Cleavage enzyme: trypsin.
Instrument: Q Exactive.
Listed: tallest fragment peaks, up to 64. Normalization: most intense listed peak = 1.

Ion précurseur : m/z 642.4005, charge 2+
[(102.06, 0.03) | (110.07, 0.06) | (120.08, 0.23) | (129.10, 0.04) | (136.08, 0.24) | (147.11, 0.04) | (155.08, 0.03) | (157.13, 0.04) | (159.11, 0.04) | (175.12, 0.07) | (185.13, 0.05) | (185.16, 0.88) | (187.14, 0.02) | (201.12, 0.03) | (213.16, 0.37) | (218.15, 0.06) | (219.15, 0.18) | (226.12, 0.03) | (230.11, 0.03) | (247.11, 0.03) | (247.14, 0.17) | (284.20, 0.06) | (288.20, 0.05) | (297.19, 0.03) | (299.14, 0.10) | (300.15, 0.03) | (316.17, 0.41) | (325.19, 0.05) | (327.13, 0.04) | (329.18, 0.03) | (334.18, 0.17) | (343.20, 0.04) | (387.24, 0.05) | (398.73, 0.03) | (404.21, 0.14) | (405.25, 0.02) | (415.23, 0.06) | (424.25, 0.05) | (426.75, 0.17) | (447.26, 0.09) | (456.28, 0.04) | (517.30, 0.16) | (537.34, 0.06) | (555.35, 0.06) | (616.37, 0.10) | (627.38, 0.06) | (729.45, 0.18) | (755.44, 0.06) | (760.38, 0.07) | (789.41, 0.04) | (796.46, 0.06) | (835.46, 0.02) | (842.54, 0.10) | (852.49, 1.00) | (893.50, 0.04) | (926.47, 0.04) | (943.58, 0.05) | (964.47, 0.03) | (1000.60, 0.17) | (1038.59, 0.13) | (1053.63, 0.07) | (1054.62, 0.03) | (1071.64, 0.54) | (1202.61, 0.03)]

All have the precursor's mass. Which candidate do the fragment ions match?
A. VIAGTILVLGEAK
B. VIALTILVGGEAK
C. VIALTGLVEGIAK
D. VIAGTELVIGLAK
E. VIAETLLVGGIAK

It is A, VIAGTILVLGEAK. Matched b and y ions by option: 13 for A, 7 for B, 10 for C, 8 for D and 7 for E.

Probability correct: 99%
Peak identities: 147.11 (y1), 218.15 (y2), 404.21 (y4), 517.30 (y5), 616.37 (y6), 729.45 (y7), 842.54 (y8), 943.58 (y9), 1000.60 (y10), 1071.64 (y11), 213.16 (b2), 284.20 (b3), 555.35 (b6), 129.10 (y1-H2O), 201.12 (y2-NH3), 329.18 (y3-H2O), 1053.63 (y11-H2O), 1054.62 (y11-NH3), 424.25 (b5-H2O), 537.34 (b6-H2O), 185.16 (a2), 157.13 (internal IA-CO), 185.13 (internal IA), 230.11 (internal AGT), 300.15 (internal LGE), 343.20 (internal IAGT), 102.06 (imm. E)